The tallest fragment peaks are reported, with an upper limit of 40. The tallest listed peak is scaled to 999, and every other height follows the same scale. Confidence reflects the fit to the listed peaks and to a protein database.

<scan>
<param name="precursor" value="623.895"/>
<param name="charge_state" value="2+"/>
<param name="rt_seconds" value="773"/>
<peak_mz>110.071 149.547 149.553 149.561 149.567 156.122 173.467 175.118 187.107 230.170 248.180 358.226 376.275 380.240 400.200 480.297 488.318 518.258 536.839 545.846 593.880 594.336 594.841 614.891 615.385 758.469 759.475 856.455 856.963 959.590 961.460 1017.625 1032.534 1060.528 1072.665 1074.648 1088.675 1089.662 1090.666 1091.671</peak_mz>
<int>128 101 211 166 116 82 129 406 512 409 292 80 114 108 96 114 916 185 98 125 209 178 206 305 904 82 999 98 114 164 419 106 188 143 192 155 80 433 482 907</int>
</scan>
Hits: {"(tmt)-K(tmt)GDLSIR": "fair"}
Annotated peaks: 175.118 [y1] | 230.170 [intact tag] | 480.297 [b5++] | 488.318 [y4] | 536.839 [b6++] | 614.891 [p-H2O++] | 615.385 [p-NH3++] | 759.475 [b3] | 959.590 [b5] | 1072.665 [b6]

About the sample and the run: Taxon: Thermochaetoides thermophila. Experimental condition: strain: CGMCC 3.17990; material: mycelium; medium: CCM medium; time: 3 days growth; temperature: 30, 50 and 55 °C mixed in one TMT set; fraction: 17. The digesting enzyme was trypsin. Spectra from Q Exactive Plus, fragmentation method HCD.